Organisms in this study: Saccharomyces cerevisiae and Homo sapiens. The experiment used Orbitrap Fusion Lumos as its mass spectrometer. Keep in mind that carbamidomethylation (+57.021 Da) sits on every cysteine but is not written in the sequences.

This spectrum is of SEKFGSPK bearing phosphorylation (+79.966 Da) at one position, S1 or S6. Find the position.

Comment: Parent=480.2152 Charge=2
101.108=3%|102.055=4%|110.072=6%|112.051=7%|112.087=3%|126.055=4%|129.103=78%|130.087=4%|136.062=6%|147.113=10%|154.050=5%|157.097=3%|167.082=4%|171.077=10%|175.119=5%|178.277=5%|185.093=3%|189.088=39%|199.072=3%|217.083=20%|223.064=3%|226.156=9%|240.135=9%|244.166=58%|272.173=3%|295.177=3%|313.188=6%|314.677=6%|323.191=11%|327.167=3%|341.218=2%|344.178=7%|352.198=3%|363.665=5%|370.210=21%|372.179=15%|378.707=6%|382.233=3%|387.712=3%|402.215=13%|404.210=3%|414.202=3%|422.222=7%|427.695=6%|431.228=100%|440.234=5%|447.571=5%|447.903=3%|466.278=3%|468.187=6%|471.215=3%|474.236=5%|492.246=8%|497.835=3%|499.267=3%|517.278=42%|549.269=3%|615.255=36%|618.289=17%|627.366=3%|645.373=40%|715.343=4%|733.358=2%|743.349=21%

ion(s): b2 at 217.083, y5 at 615.255 and y6 at 743.349 | fits: S6 | does not fit: S1. Assigned site S6: SEKFGS[+79.9663]PK.

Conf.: 99%
Labelled peaks: 101.108 K immonium, 102.055 E immonium, 129.103 y1-H2O, 130.087 y1-NH3, 147.113 y1, 189.088 a2, 199.072 b2-H2O, 217.083 b2, 226.156 y2-H2O, 244.166 y2, 313.188 y3-H3PO4, 323.191 y6-H3PO4++, 327.167 b3-H2O, 363.665 y6-NH3++, 370.210 y4-H3PO4, 372.179 y6++, 387.712 y7-H3PO4++, 427.695 y7-H2O++, 431.228 precursor-H3PO4++, 468.187 y4, 471.215 precursor-H2O++, 474.236 b4-H2O, 492.246 b4, 517.278 y5-H3PO4, 549.269 b5, 615.255 y5, 618.289 b6-H3PO4, 645.373 y6-H3PO4, 715.343 b7-H3PO4, 743.349 y6